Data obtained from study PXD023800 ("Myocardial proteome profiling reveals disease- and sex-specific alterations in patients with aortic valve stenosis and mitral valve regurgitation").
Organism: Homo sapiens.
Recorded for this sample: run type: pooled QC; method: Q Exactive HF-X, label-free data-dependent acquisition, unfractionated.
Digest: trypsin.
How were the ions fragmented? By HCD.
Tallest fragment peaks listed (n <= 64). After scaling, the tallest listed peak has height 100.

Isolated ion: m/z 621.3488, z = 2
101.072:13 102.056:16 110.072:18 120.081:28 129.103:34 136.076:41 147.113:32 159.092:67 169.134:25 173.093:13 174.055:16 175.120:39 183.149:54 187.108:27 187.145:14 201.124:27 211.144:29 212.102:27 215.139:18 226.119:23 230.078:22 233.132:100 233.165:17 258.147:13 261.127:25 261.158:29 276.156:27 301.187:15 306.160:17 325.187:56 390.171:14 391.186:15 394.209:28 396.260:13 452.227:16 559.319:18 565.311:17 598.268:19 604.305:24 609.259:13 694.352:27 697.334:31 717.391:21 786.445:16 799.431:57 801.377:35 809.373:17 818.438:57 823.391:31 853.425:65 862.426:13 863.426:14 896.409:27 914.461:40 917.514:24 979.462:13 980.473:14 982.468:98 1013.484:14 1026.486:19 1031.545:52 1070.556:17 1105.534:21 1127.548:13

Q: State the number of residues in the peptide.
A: A total of 11 residues.

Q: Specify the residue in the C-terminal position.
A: Residue: arginine (R).

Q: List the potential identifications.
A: PLNVTITDVNR
Match confidence: almost certain

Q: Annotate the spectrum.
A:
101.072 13 ?
102.056 16 ?
110.072 18 ?
120.081 28 ?
129.103 34 ?
136.076 41 ?
147.113 32 ?
159.092 67 ?
169.134 25 ?
173.093 13 ?
174.055 16 ?
175.120 39 y1
183.149 54 a2
187.108 27 ?
187.145 14 ?
201.124 27 ?
211.144 29 b2
212.102 27 ?
215.139 18 ?
226.119 23 ?
230.078 22 ?
233.132 100 ?
233.165 17 ?
258.147 13 ?
261.127 25 ?
261.158 29 ?
276.156 27 ?
301.187 15 ?
306.160 17 ?
325.187 56 b3
390.171 14 ?
391.186 15 ?
394.209 28 ?
396.260 13 ?
452.227 16 ?
559.319 18 ?
565.311 17 ?
598.268 19 ?
604.305 24 y5
609.259 13 ?
694.352 27 ?
697.334 31 ?
717.391 21 y6
786.445 16 ?
799.431 57 ?
801.377 35 ?
809.373 17 ?
818.438 57 y7
823.391 31 ?
853.425 65 ?
862.426 13 ?
863.426 14 ?
896.409 27 ?
914.461 40 ?
917.514 24 y8
979.462 13 ?
980.473 14 ?
982.468 98 ?
1013.484 14 ?
1026.486 19 ?
1031.545 52 y9
1070.556 17 ?
1105.534 21 ?
1127.548 13 ?

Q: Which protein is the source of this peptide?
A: Titin (TTN, Q8WZ42), residues 14121 to 14131.

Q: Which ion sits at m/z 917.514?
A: The peak at m/z 917.514 comes from y8, that is, the last 8 residues (VTITDVNR), charge 1+.

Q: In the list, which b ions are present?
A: b2 and b3.